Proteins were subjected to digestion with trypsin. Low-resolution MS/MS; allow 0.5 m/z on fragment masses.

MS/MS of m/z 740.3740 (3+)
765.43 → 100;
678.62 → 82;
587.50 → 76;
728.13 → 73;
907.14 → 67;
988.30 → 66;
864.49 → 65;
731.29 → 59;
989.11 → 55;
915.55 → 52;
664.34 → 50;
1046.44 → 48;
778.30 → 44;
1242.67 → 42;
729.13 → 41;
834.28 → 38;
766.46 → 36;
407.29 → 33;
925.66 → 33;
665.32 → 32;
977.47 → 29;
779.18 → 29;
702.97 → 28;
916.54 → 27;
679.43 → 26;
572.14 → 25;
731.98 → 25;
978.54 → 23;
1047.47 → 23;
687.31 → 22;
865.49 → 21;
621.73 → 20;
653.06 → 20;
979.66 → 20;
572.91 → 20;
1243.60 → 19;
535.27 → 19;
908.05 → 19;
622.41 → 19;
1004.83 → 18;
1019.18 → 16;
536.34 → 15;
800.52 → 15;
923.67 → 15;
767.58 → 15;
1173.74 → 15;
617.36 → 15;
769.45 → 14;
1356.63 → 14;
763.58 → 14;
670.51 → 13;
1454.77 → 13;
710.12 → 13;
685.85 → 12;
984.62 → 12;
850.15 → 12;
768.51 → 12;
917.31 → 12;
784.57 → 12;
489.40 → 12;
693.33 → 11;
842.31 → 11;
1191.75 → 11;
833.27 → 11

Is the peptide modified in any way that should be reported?
The answer is no.

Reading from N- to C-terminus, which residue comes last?
Lysine [K].

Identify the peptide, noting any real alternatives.
MLEGANALDMPVIVTEQYPK
How sure: secure
Lower-ranked matches: none in contention

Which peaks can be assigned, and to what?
{"y3": 407.29, "y8^2+": 489.40, "y4": 535.27, "y10^2+": 587.50, "b12^2+": 621.73, "y11^2+": 653.06, "y5": 664.34, "b13^2+": 678.62, "b7": 687.31, "b14^2+": 728.13, "y6": 765.43, "y6 isotope": 766.46, "b15-H2O^2+": 769.45, "b15^2+": 778.30, "b8": 800.52, "y7": 864.49, "y7 isotope": 865.49, "b17^2+": 907.14, "b9": 915.55, "b9 isotope": 916.54, "y17^2+": 923.67, "y8": 977.47, "y18^2+": 988.30, "b10": 1046.44, "b10 isotope": 1047.47, "y10": 1173.74, "b12": 1242.67, "b12 isotope": 1243.60, "b14": 1454.77}

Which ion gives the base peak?
At m/z 765.43 the ion is y6, which denotes the last 6 residues (TEQYPK), charge 1+.

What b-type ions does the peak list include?
b7, b8, b9, b10, b12, b13, b14, b15 and b17.